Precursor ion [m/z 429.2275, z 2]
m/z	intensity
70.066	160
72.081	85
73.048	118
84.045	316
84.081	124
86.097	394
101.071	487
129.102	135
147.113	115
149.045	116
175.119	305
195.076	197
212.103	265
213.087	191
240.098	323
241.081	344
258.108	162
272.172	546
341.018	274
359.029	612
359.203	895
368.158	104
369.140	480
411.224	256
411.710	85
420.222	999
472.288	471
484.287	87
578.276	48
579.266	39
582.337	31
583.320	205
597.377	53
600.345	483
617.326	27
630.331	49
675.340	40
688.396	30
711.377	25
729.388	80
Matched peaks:
175.119  y1
272.172  y2
359.203  y3
472.288  y4
600.345  y5
729.388  y6
258.108  b2
582.337  y5-H2O
583.320  y5-NH3
711.377  y6-H2O
240.098  b2-H2O
241.081  b2-NH3
368.158  b3-H2O
369.140  b3-NH3
101.071  a1
420.222  p-H2O++
70.066  immonium P
84.045  immonium E-H2O
86.097  immonium L/I
Match: QEQLSPR
Estimated probability: 99%
Alternatives: none
Modifications: none | Formula: C35H60N12O13 | Calculated monoisotopic mass: 856.4403 Da | Matched intensity: 70% | Bonds covered: 6 of 6 | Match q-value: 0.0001 | Protein: Nuclear receptor corepressor 2 (Ncor2, F8VQL9) | Location: 1175-1181 | Taxon: Mus musculus | Residues the ladder does not order: none

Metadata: The specimen is from Mus musculus. Sample conditions: material: nuclear extract; extract: GFP-trap immunoprecipitate. The proteins underwent trypsin digestion. Tandem mass spectra were obtained on Q Exactive HF-X by means of HCD fragmentation.